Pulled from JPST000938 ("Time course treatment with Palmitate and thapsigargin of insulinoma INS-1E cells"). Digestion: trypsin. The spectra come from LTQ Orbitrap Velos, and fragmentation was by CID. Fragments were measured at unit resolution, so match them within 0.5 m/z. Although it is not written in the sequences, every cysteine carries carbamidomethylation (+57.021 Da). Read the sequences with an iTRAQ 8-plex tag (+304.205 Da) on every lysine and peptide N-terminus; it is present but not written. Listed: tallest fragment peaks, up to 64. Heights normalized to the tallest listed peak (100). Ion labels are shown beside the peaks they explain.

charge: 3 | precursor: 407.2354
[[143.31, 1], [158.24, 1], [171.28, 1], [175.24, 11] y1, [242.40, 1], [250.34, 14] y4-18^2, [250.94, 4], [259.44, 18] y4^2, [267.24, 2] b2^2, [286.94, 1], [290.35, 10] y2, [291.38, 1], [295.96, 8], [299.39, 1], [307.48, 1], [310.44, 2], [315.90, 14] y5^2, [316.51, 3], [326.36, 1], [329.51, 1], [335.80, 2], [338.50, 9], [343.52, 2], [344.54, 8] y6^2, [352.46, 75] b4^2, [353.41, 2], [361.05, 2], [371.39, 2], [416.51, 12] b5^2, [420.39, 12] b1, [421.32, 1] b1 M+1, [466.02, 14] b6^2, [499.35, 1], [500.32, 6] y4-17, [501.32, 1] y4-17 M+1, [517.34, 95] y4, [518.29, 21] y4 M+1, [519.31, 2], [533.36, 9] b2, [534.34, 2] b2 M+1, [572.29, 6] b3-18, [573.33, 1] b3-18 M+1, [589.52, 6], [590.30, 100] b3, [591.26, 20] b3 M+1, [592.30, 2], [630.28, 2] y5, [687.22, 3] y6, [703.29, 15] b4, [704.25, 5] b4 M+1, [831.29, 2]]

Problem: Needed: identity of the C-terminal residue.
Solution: Arginine, i.e. R.

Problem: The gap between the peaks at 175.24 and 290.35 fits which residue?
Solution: The spacing of 115.11 matches aspartate (D), whose residue mass is 115.03.

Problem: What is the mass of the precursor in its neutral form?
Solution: With 1.00728 as the proton mass, (m/z − 1.00728) × 3 = 1218.684 Da.

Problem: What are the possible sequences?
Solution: DLGIQVDR
P(correct): 99%

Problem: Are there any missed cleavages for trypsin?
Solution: No, none.